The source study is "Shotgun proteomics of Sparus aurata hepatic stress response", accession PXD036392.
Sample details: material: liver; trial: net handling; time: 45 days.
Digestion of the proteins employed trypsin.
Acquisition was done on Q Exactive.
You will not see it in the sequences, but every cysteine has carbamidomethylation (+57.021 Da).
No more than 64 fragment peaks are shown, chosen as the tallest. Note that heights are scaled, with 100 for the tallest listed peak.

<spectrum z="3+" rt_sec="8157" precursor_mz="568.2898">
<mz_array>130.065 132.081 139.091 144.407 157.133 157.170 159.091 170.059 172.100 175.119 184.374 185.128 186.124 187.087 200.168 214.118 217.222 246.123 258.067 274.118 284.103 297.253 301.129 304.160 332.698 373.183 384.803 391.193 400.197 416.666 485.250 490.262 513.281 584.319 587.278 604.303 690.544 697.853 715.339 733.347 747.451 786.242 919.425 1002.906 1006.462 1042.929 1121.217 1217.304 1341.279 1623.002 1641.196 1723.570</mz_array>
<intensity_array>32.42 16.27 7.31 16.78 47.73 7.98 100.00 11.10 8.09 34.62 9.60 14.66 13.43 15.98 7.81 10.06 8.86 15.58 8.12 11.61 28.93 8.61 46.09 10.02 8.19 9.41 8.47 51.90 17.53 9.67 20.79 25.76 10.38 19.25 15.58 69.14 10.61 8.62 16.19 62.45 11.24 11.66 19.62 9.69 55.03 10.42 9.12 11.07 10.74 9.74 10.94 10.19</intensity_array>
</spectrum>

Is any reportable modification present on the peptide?
No, there is none to report.

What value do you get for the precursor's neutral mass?
Applying (m/z − 1.00728) × 3 yields 1701.848 Da.

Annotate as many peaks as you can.
175.119 y1, 304.160 y2, 391.193 y3, 490.262 y4, 604.303 y5, 733.347 y6, 919.425 y7, 1006.462 y8, 185.128 b2, 485.250 b4, 584.319 b5, 373.183 y3-H2O, 587.278 y5-NH3, 715.339 y6-H2O, 157.133 a2, 186.124 NV-CO internal, 214.118 NV internal, 246.123 SW-CO internal, 274.118 SW internal, 301.129 WN internal, 400.197 WNV internal, 513.281 IWNV internal, 159.091 imm W

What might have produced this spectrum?
AIWNVISWENVSER
Est. probability: 99%

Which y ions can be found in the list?
y1, y2, y3, y4, y5, y6, y7 and y8.

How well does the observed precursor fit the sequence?
A theoretical m/z of 568.2898 puts the error at +0.1 ppm.

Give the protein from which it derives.
Superoxide dismutase (Mn-SOD, M9P0B0), residues 206 to 219; the same sequence is also encoded elsewhere (other genes: 1).